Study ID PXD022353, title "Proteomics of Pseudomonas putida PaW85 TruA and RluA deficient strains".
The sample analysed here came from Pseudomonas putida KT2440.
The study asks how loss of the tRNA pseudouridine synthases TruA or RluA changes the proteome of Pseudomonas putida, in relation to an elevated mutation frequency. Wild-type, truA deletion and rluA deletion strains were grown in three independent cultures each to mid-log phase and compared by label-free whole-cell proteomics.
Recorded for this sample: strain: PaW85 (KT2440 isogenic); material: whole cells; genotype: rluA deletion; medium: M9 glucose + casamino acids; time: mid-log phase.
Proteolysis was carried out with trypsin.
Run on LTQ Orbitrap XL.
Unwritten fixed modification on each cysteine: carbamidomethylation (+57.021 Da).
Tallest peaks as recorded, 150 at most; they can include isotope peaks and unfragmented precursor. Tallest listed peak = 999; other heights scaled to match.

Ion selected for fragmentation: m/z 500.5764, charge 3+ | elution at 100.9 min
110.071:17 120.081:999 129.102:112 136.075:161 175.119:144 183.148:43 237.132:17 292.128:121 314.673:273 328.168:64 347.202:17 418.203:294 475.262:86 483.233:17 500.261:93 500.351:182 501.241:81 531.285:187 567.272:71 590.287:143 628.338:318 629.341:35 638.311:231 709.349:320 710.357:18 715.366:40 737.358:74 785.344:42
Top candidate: VPMVNEDSPINER
Probability: 75%
Lower-ranked matches: VPMVNEDSPLNER (25%)
Mass alone cannot separate the I and L versions.
Measured neutral mass: 1498.707 Da
Matched peaks (first sequence):
mz,ion
175.12,y(1)
314.67,y(5)^2
328.17,b(3)
418.20,y(3)
531.29,y(4)
628.34,y(5)
629.34,y(5)+i
715.37,y(6)
785.34,b(7)